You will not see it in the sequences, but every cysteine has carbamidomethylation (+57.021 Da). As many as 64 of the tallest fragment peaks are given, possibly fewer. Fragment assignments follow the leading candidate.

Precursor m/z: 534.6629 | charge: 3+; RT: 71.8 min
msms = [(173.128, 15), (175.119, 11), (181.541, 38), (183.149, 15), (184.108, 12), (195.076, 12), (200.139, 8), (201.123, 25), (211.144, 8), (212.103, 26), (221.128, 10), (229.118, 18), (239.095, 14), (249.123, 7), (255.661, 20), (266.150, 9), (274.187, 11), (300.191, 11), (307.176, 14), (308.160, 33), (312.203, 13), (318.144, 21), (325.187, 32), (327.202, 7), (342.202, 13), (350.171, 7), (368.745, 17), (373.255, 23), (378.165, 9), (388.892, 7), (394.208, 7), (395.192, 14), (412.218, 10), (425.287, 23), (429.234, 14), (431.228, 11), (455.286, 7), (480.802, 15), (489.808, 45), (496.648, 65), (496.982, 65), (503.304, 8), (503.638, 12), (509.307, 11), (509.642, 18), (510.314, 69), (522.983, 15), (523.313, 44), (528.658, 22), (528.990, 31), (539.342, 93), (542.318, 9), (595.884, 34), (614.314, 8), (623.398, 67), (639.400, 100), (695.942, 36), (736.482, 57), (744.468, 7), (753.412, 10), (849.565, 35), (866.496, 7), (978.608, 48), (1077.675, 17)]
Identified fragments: 175.119 = y1 | 274.187 = y2 | 373.255 = y3 | 510.314 = y4 | 255.661 = y4++ | 623.398 = y5 | 312.203 = y5++ | 736.482 = y6 | 368.745 = y6++ | 849.565 = y7 | 425.287 = y7++ | 978.608 = y8 | 489.808 = y8++ | 1077.675 = y9 | 539.342 = y9++ | 595.884 = y10++ | 639.400 = y11++ | 695.942 = y12++ | 744.468 = y13++ | 496.648 = y13+++ | 212.103 = b2 | 325.187 = b3 | 412.218 = b4 | 753.412 = b7 | 866.496 = b8 | 480.802 = y8-H2O++ | 195.076 = b2-NH3 | 307.176 = b3-H2O | 308.160 = b3-NH3 | 394.208 = b4-H2O | 395.192 = b4-NH3 | 184.108 = a2 | 528.658 = prec-H2O+++ | 528.990 = prec-NH3+++ | 173.128 = internal LS-CO | 183.149 = internal PL-CO | 201.123 = internal LS | 211.144 = internal PL | 229.118 = internal VE | 300.191 = internal SLV | 342.202 = internal LVE | 429.234 = internal SLVE | 455.286 = internal LVEI | 496.982 = y13+++ M+1
Top hit: NPLSLVEIILHVVR - confident
PTMs: none
Elemental formula: C74H128N20O19
Monoisotopic mass: 1600.9665 Da
Matched intensity: 82%
Bond coverage: 13 of 13
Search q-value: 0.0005
Source protein: 26S proteasome non-ATPase regulatory subunit 13 (PSMD13, Q9UNM6)
Neutral mass: 1600.967 Da
Termini: one end was not made by the enzyme
Order not shown by the fragments: none

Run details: Species of origin: Homo sapiens. Sample details: treatment: in situ SDA crosslinking with UV; fraction: SEC fraction 6. For digestion, trypsin was used. Mass spectrometer: Orbitrap Eclipse.